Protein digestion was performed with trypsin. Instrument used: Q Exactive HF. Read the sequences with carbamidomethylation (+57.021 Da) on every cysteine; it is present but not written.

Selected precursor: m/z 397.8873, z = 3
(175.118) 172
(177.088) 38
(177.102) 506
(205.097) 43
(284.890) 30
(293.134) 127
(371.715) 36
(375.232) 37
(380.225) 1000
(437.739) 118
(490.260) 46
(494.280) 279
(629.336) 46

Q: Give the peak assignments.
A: y1 175.118, a2 177.102, b2 205.097, y6-NH3^2 371.715, y3 375.232, y6^2 380.225, y7^2 437.739, y4 490.260, y8^2 494.280, y5-NH3 629.336

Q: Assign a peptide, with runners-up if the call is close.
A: GFLDIRDTVR (near certain, 99%)

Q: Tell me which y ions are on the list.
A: y1, y3, y4, y6, y7 and y8.